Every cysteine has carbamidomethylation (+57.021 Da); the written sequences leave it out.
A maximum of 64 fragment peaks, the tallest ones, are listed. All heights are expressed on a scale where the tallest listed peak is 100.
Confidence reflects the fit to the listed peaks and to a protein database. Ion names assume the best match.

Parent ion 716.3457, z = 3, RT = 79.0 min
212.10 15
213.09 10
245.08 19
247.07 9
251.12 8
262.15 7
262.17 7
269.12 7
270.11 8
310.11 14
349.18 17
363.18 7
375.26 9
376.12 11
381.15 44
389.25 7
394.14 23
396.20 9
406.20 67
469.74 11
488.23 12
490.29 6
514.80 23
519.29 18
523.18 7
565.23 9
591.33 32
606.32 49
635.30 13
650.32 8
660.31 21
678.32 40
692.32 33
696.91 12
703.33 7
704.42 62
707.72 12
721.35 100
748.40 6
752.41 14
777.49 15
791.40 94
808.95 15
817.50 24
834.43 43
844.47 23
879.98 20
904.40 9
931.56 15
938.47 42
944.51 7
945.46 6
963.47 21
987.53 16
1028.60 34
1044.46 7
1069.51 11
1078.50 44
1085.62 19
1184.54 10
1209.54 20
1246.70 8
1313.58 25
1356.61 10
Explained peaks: 262.15: y2, 349.18: y3, 406.20: y4, 519.29: y5, 606.32: y6, 721.35: y7, 834.43: y8, 963.47: y9, 1078.50: y10, 1209.54: y11, 1356.61: y12, 310.11: b2, 381.15: b3, 565.23: b5, 678.32: b6, 791.40: b7, 396.20: b7(2+), 938.47: b8, 469.74: b8(2+), 1069.51: b9, 1184.54: b10, 1313.58: b11, 703.33: y7-H2O, 945.46: y9-H2O, 660.31: b6-H2O, 650.32: a6, 245.08: int. DE, 247.07: int. MD, 376.12: int. MDE, 394.14: int. FMD
Top hit: (carb)-EHAPSIIFMDEIDSIGSSR
Certainty: 0.90
Modified residues: carbamylation on the N-terminus
Molecular formula: C91H143N25O33S
Theoretical neutral mass: 2146.0001 Da
Precursor mass error: +7.1 ppm
Intensity explained: 61%
From protein: 26S proteasome regulatory subunit 8 (PSMC5, P62195)
Protein positions: 240-258

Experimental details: Sampled organism(s): Homo sapiens. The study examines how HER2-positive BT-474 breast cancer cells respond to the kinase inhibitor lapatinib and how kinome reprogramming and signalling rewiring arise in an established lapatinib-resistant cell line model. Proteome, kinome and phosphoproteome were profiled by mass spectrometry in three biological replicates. enzyme=trypsin. Frag. method: HCD.